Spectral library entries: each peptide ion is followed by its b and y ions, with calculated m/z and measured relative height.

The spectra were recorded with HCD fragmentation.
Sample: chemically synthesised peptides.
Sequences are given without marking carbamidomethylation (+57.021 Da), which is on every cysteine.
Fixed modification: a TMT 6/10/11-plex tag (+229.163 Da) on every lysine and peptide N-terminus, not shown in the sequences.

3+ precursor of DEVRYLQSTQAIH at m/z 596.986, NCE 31
156.077 : 100 <y1>, 269.161 : 8 <y2>, 340.198 : 2 <y3>, 345.197 : 3 <b1>, 365.208 : 2 <b4^2+>, 474.240 : 5 <b2>, 503.282 : 1 <b6^2+>, 567.311 : 3 <b7^2+>,
610.827 : 3 <b8^2+>, 658.359 : 2 <y11^2+>, 661.351 : 5 <b9^2+>, 725.380 : 29 <b10^2+>, 760.899 : 51 <b11^2+>, 817.441 : 23 <b12^2+>

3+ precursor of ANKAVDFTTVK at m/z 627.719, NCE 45
301.207 : 25 <b1>, 376.276 : 81 <y1>, 386.758 : 25 <b3^2+>, 415.250 : 22 <b2>, 422.276 : 32 <b4^2+>, 471.810 : 15 <b5^2+>, 475.344 : 27 <y2>, 529.324 : 100 <b6^2+>,
576.392 : 24 <y3>, 602.858 : 15 <b7^2+>, 653.382 : 9 <b8^2+>, 677.440 : 18 <y4>, 703.906 : 3 <b9^2+>, 772.508 : 10 <b3>, 824.508 : 24 <y5>, 843.545 : 10 <b4>,
939.535 : 10 <y6>, 942.614 : 5 <b5>, 1038.603 : 6 <y7>, 1057.641 : 18 <b6>, 1109.640 : 4 <y8>, 1204.709 : 5 <b7>

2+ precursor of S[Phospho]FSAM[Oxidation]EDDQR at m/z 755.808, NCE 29
175.119 : 9 <y1>, 303.178 : 100 <y2>, 397.169 : 12 <b1>, 418.204 : 17 <y3>, 533.231 : 4 <y4>, 702.306 : 2 <b4>, 849.342 : 3 <b5>, 880.346 : 2 <y7>,
967.379 : 4 <y8>, 1093.411 : 4 <b7>, 1114.447 : 5 <y9>, 1208.438 : 11 <b8>

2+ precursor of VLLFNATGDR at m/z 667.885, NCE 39
175.119 : 100 <y1>, 329.239 : 77 <b1>, 347.167 : 6 <y3>, 442.323 : 71 <b2>, 448.215 : 6 <y4>, 519.252 : 7 <y5>, 555.407 : 65 <b3>, 633.295 : 12 <y6>,
702.475 : 29 <b4>, 780.363 : 28 <y7>, 816.518 : 37 <b5>, 887.555 : 13 <b6>, 893.448 : 31 <y8>, 988.603 : 6 <b7>, 1006.532 : 63 <y9>, 1160.651 : 20 <b9>

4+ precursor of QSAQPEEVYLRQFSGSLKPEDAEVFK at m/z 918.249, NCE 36
120.081 : 6 <immonium F>, 358.229 : 44 <b1>, 376.276 : 44 <y1>, 445.261 : 21 <b2>, 516.298 : 26 <b3>, 523.344 : 41 <y2>, 582.311 : 6 <y8^2+>, 622.413 : 29 <y3>,
644.357 : 85 <b4>, 751.455 : 15 <y4>, 760.940 : 15 <y9^2+>, 765.909 : 15 <b11^2+>, 817.482 : 6 <y10^2+>, 822.492 : 100 <y5>, 829.939 : 6 <b12^2+>, 836.460 : 56 <b18^3+>,
860.998 : 3 <y11^2+>, 870.452 : 18 <b6>, 889.509 : 9 <y12^2+>, 891.167 : 12 <y19^3+>, 903.473 : 12 <b13^2+>, 933.025 : 21 <y13^2+>, 934.181 : 6 <y20^3+>, 937.519 : 24 <y6>,
950.168 : 65 <b21^3+>, 973.847 : 6 <b22^3+>, 975.500 : 3 <b15^2+>, 999.494 : 29 <b7>, 1006.559 : 12 <y14^2+>, 1009.546 : 18 <y22^3+>, 1016.861 : 15 <b23^3+>, 1019.016 : 6 <b16^2+>,
1049.884 : 6 <b24^3+>, 1066.562 : 6 <y7>, 1070.588 : 15 <y15^2+>, 1075.558 : 12 <b17^2+>, 1098.563 : 18 <b8>, 1098.906 : 6 <b25^3+>, 1104.922 : 12 <y25^3+>, 1163.615 : 74 <y8>,
1254.187 : 6 <b18^2+>, 1261.626 : 6 <b9>, 1374.710 : 6 <b10>, 1424.748 : 6 <b21^2+>, 1513.816 : 9 <y22^2+>

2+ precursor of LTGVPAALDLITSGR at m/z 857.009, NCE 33
175.119 : 9 <y1>, 319.172 : 2 <y3>, 343.254 : 36 <b1>, 444.302 : 17 <b2>, 501.323 : 45 <b3>, 533.304 : 4 <y5>, 600.392 : 89 <b4>, 646.388 : 60 <y6>,
761.415 : 4 <y7>, 768.482 : 9 <b6>, 839.519 : 11 <b7>, 874.499 : 4 <y8>, 945.536 : 4 <y9>, 952.603 : 4 <b8>, 1016.573 : 4 <y10>, 1067.630 : 28 <b9>,
1113.626 : 100 <y11>, 1180.714 : 9 <b10>, 1212.695 : 4 <y12>, 1269.716 : 19 <y13>, 1293.798 : 4 <b11>, 1370.764 : 34 <y14>